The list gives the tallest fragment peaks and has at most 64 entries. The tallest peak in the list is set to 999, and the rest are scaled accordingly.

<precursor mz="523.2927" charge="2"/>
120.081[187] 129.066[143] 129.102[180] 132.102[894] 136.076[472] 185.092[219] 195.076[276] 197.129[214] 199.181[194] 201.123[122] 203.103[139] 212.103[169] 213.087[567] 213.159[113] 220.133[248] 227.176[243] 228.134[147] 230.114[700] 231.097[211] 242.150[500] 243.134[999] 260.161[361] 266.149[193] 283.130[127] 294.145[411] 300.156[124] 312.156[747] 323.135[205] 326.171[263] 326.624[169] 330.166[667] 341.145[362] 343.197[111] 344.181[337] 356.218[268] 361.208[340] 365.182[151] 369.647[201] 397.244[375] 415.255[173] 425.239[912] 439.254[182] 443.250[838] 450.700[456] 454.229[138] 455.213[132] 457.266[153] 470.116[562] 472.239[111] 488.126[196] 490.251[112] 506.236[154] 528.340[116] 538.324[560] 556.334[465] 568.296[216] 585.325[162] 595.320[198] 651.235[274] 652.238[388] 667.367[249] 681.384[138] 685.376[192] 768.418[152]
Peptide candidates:
* ETVLIETQL (0.99)
Modified residues: none
Error: +0.5 ppm
Explained intensity: 61%
Cleavages seen: 7 of 8
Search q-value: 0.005
Precursor neutral mass: 1044.571 Da
Labelled peaks: y1 (132.102) | int. LI-CO (199.181) | int. TV (201.123) | a2 (203.103) | int. TQ-H2O (212.103) | b2-H2O (213.087) | int. VL (213.159) | int. LI (227.176) | int. TQ (230.114) | b2 (231.097) | y2-H2O (242.150) | y2-NH3 (243.134) | y2 (260.161) | b3-H2O (312.156) | b3 (330.166) | y3-H2O (343.197) | y3-NH3 (344.181) | int. LIE (356.218) | y3 (361.208) | a4 (415.255) | b4-H2O (425.239) | b4 (443.250) | int. LIET (457.266) | y4-H2O (472.239) | y4 (490.251) | a5 (528.340) | b5-H2O (538.324) | b5 (556.334) | y5-H2O (585.325) | b6-H2O (667.367) | b6 (685.376) | b7-H2O (768.418)

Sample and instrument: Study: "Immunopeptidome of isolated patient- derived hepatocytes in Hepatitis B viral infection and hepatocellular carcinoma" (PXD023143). Taxonomy: Homo sapiens. Sample details: extract: HLA-I bound peptides (immunoprecipitation). Peptides analyzed as is, no protease digest. The fragmentation method was HCD, and the measurements were made on Orbitrap Fusion Lumos.